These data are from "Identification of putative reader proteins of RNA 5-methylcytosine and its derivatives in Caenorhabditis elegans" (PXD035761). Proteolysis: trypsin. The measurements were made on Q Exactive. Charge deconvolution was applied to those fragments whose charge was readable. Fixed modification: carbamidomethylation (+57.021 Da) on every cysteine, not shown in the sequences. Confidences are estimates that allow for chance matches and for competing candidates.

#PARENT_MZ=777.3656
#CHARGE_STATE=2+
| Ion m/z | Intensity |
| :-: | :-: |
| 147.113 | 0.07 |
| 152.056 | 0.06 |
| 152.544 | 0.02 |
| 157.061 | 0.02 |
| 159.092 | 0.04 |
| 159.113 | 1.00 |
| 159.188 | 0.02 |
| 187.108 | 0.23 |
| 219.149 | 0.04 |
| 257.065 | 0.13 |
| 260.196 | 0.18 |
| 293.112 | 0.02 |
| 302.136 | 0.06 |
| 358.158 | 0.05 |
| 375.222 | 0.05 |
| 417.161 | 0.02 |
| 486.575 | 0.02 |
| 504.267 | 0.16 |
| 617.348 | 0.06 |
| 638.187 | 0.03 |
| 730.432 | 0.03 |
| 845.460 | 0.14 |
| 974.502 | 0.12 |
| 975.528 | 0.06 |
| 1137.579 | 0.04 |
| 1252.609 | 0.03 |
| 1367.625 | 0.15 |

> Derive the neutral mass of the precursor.
1552.717 Da, i.e. (m/z − 1.00728) × 2.

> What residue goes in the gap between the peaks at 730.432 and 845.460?
The spacing comes out at 115.028. That corresponds to aspartate (D), residue mass 115.027.

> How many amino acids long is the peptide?
It contains 13 residues.

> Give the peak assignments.
y1 (147.113); a2 (159.113); b2 (187.108); y2 (260.196); int YE (293.112); b3 (302.136); int EDL (358.158); y3 (375.222); b4 (417.161); y4 (504.267); y5 (617.348); y6 (730.432); y7 (845.460); y8 (974.502); y9 (1137.579); y10 (1252.609); y11 (1367.625)

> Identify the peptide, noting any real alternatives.
SVDDYEDLIEDIK (confident)